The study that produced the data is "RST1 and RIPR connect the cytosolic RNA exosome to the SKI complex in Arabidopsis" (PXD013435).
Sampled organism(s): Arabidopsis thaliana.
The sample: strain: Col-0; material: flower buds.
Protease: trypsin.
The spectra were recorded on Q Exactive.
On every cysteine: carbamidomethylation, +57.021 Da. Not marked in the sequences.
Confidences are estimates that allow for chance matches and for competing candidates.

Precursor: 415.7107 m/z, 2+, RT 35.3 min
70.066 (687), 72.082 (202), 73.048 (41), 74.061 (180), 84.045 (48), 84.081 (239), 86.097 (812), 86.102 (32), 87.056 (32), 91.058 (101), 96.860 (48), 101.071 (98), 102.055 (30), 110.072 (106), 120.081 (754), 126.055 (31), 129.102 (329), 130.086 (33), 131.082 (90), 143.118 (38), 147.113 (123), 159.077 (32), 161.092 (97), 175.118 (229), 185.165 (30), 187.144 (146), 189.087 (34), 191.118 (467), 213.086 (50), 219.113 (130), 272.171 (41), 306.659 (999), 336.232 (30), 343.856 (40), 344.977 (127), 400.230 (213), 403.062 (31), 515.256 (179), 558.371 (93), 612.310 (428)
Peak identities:
| m/z | ion |
|---|---|
| 175.118 | y1 +R |
| 272.171 | y2 +P |
| 400.230 | y3 +Q |
| 515.256 | y4 +D |
| 612.310 | y5 +P |
| 306.659 | y5++ |
| 219.113 | b2 +FA |
| 191.118 | a2 |
| 213.086 | internal PD |
| 70.066 | imm P |
| 84.045 | imm Q-NH3 |
| 101.071 | imm Q |
| 120.081 | imm F |
Ranked matches:
1) FAPDQPR | 99%
Monoisotopic mass: 829.4083 Da
Order not shown by the fragments: F1-A2